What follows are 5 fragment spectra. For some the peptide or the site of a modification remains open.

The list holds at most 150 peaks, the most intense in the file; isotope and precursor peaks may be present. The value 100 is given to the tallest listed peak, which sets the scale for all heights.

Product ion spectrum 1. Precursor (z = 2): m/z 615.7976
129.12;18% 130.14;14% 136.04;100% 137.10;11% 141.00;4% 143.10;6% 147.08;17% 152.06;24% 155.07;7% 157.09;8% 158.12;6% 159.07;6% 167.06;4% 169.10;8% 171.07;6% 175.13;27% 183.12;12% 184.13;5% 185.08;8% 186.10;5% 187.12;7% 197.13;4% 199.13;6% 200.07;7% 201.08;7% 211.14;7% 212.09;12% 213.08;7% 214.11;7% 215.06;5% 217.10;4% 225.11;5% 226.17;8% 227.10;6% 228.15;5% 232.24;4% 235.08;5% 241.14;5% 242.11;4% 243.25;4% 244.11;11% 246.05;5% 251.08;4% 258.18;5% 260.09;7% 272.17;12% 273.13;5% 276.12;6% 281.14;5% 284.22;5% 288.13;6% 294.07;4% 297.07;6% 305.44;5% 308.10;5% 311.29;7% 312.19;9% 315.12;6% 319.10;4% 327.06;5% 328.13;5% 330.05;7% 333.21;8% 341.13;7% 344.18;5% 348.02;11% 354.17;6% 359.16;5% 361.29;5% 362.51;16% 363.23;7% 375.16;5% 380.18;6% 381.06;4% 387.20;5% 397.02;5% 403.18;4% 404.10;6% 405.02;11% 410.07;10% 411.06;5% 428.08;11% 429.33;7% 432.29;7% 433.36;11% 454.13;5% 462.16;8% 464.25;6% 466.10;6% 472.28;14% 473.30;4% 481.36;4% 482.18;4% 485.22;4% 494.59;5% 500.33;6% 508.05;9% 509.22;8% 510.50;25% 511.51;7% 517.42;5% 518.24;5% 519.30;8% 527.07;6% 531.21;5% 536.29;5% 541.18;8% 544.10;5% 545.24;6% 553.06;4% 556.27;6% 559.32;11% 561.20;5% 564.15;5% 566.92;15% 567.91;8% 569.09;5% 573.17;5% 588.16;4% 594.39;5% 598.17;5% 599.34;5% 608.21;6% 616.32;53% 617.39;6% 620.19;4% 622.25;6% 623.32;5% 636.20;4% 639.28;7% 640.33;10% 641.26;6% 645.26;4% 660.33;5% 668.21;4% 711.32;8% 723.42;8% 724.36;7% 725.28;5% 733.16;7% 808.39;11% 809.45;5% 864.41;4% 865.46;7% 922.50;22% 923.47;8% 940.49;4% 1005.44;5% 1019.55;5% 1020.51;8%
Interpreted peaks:
- y1-18, 157.09
- y1, 175.13
- a2, 183.12
- b2, 211.14
- y3, 375.16
- y9-98^2+, 433.36
- y4, 472.28
- y4 isotope, 473.30
- y11-98^2+ or y10^2+, 510.50
- y5-98, 541.18
- y11^2+, 559.32
- parent-98^2+, 566.92
- y5, 639.28
- y6-98, 640.33
- y7-98, 711.32
- y8-98, 808.39
- y9-98, 865.46
- y10-98, 922.50
- y10-98 isotope, 923.47
- y11-98, 1019.55
- y10, 1020.51
Top hit: LPGGPAVS[+79.9663]PAER
Assignment confidence: confident
Calculated monoisotopic mass: 1229.5806 Da | Stretches of unproven order: G3-V7, A10-E11

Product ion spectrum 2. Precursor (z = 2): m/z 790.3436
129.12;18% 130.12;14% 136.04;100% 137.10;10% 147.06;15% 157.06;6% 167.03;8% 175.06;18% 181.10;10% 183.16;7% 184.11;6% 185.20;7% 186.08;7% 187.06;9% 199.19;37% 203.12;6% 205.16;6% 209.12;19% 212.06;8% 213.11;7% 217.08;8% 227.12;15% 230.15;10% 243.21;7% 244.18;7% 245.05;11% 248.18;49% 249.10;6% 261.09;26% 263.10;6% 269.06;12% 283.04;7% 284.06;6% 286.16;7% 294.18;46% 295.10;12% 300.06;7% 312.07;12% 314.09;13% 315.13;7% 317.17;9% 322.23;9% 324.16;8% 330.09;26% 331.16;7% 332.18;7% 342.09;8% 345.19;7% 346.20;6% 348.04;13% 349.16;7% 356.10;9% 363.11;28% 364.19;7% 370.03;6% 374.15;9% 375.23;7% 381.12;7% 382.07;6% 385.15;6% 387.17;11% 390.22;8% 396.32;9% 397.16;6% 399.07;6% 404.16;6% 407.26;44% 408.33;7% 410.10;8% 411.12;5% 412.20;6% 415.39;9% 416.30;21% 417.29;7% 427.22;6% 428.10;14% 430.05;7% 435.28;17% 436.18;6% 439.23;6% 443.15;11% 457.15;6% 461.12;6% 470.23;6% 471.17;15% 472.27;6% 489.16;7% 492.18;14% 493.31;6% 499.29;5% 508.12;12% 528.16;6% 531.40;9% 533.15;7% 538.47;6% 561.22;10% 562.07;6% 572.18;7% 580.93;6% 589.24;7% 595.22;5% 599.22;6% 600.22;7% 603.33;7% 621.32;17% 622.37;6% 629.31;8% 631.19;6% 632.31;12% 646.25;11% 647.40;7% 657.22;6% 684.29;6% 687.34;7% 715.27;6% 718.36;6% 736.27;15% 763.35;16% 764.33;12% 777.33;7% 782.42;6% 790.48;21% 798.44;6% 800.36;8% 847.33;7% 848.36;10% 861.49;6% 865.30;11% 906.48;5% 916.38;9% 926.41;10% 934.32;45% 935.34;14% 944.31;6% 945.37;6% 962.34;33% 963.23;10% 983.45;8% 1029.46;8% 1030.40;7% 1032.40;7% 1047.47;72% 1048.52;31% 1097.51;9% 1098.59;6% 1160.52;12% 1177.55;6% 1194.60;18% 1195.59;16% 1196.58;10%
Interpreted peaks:
- y1-18, 129.12
- y1, 147.06
- a2, 181.10
- b2, 209.12
- y2-18, 230.15
- y2, 248.18
- a3, 294.18
- b3, 322.23
- y3-18, 345.19
- y3, 363.11
- y3 isotope, 364.19
- a4, 407.26
- b4, 435.28
- b4 isotope, 436.18
- y4, 492.18
- y4 isotope, 493.31
- b5-17, 531.40
- y5-18, 603.33
- y5, 621.32
- y5 isotope, 622.37
- a6, 687.34
- b6, 715.27
- y6-18, 718.36
- y6, 736.27
- y7-18, 847.33
- y7-17, 848.36
- b8-98, 861.49
- y7, 865.30
- y8-98, 934.32
- y8-98 isotope, 935.34
- y8, 1032.40
- y9-98, 1047.47
- y9-98 isotope, 1048.52
- y10-98, 1160.52
Top hit: [-17.0265]-QPLLLS[+79.9663]EDEEDTK
Assignment confidence: confident
Calculated monoisotopic mass: 1578.6702 Da | Stretches of unproven order: Q1-P2

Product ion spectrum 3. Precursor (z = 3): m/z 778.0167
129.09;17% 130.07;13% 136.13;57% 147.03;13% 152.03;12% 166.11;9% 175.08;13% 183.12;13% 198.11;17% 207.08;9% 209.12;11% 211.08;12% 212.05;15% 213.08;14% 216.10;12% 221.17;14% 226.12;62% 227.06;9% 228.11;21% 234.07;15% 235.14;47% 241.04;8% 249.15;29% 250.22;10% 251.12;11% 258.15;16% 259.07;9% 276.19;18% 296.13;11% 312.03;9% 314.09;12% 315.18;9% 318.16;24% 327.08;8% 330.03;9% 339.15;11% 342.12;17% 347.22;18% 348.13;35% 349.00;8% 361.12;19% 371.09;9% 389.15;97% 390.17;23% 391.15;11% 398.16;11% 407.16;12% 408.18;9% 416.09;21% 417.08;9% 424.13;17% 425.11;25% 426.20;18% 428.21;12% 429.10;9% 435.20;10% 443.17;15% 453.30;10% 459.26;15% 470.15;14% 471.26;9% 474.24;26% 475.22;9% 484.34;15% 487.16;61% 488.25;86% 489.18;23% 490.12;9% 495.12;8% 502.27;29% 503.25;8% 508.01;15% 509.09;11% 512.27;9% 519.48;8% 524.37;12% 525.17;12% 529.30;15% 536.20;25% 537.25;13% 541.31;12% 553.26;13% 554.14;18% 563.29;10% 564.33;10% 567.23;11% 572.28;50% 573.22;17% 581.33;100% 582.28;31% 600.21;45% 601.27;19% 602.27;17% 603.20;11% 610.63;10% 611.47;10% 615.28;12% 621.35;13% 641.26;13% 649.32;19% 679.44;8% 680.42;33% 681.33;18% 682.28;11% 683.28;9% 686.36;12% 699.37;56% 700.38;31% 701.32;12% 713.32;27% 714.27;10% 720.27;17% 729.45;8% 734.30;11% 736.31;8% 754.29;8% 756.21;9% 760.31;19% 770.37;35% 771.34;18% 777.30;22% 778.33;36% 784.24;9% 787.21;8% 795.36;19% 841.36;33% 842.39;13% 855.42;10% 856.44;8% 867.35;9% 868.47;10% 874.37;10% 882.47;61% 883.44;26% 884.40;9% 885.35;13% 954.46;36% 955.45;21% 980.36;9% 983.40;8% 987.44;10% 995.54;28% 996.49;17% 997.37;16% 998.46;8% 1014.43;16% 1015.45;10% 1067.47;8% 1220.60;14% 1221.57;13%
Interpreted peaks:
- y1, 147.03
- b2, 228.11
- y2, 234.07
- y3, 347.22
- y4, 484.34
- y5, 581.33
- y5 isotope, 582.28
- y6, 680.42
- y6 isotope, 681.33
- y7, 795.36
- y15^2+, 841.36
- y8, 882.47
- y8 isotope, 883.44
- b8-98, 885.35
- b8, 983.40
- y9, 995.54
- y9 isotope, 996.49
- b9-98, 1014.43
- b9-98 isotope, 1015.45
- y11, 1220.60
- y11 isotope, 1221.57
Top hit: LNS[+79.9663]QESDEEPQISDVPHISK
Assignment confidence: leaning
Other possibilities: LNSQES[+79.9663]DEEPQISDVPHISK [doubtful]
The fragments leave the site open.

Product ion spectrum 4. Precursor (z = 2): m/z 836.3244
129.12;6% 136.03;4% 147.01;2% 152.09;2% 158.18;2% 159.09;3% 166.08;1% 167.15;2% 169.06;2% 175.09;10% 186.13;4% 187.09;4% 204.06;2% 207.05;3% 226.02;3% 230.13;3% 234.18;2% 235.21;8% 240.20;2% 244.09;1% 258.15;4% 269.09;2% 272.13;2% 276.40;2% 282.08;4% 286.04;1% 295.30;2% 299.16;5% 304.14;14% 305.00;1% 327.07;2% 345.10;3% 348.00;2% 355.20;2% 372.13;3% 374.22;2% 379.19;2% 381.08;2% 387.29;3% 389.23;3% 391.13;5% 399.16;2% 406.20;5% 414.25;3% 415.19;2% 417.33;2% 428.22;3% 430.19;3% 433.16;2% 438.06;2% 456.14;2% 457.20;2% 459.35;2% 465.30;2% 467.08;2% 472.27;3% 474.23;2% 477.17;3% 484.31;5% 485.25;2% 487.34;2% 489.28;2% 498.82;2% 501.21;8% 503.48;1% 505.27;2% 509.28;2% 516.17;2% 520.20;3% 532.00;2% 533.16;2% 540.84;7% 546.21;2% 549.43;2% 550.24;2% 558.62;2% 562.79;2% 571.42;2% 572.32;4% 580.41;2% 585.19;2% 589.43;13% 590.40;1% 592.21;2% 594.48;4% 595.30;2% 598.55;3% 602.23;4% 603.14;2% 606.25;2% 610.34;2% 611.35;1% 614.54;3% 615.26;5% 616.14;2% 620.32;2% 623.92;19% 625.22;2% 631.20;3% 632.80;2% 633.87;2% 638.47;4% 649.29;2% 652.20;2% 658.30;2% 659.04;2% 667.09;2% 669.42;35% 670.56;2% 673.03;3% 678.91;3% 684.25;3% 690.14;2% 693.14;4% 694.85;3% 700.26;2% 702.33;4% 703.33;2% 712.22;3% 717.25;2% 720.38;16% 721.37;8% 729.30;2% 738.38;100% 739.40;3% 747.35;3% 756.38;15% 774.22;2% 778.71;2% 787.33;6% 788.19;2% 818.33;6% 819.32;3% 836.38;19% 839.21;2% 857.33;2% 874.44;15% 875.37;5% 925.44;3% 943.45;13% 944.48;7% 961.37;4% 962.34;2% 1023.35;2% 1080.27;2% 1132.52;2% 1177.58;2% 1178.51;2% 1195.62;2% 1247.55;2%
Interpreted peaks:
- y1, 175.09
- b2, 230.13
- b3-98, 299.16
- y2, 304.14
- y3, 391.13
- b4-17, 477.17
- y4, 520.20
- y10-98^2+, 589.43
- b6-98, 700.26
- y7, 874.44
- y7 isotope, 875.37
- b8-98, 925.44
- y8-98, 943.45
- y8-98 isotope, 944.48
- y10-98, 1177.58
Top hit: TQS[+79.9663]PHS[+79.9663]PKEESER
Assignment confidence: fairly confident
Other possibilities: T[+79.9663]QSPHS[+79.9663]PKEESER [doubtful]
The fragments leave the site open.
Calculated monoisotopic mass: 1670.6339 Da | Stretches of unproven order: T1-Q2, S3-S6, P7-E9

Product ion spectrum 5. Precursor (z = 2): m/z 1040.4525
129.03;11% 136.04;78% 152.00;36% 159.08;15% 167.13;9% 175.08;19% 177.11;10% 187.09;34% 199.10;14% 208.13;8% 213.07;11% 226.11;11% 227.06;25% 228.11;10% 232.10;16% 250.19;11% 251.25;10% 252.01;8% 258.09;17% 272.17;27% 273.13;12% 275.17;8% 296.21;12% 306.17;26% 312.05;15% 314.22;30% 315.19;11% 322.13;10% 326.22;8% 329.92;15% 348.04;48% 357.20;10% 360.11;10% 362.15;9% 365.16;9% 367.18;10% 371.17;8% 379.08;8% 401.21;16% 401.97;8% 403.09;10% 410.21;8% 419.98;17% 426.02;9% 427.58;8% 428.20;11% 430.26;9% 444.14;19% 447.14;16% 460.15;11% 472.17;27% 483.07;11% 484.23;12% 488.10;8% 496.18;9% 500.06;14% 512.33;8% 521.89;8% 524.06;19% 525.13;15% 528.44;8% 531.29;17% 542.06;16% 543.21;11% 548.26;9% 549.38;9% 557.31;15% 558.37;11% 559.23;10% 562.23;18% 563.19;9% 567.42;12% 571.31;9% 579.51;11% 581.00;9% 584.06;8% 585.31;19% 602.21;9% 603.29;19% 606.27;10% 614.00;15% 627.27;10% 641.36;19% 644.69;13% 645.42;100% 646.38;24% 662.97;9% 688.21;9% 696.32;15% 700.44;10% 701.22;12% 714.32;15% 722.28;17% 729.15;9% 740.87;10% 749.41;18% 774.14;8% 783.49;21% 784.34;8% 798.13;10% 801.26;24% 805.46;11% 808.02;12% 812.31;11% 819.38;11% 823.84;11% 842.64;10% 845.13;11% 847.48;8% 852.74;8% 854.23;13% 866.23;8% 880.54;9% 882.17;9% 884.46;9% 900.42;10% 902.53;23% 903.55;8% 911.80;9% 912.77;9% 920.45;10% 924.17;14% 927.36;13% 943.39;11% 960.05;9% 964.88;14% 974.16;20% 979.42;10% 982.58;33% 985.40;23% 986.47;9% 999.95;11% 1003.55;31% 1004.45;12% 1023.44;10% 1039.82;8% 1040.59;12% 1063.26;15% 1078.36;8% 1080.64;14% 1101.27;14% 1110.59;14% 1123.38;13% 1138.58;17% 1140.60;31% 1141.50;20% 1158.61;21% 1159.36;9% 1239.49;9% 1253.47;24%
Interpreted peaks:
- a2, 159.08
- y1, 175.08
- b2, 187.09
- y2, 232.10
- b3, 258.09
- y3, 360.11
- y4, 447.14
- b5, 484.23
- y5, 548.26
- b6, 571.31
- y6, 645.42
- y6 isotope, 646.38
- y7-98, 714.32
- y7, 812.31
- y9-98, 902.53
- y9-98 isotope, 903.55
- b10, 979.42
- y10-98, 1003.55
- y10-98 isotope, 1004.45
- b11, 1080.64
- y11-98, 1140.60
- y11-98 isotope, 1141.50
Top hit: DAAPESSALHTTSS[+79.9663]PTSQGR
Assignment confidence: leaning
Other possibilities: DAAPESSALHTT[+79.9663]SSPTSQGR [doubtful]
The fragments leave the site open.

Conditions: Sample origin: Mus musculus. MS used: Orbitrap Fusion Lumos. Expect fragment mass errors of up to 0.5 m/z.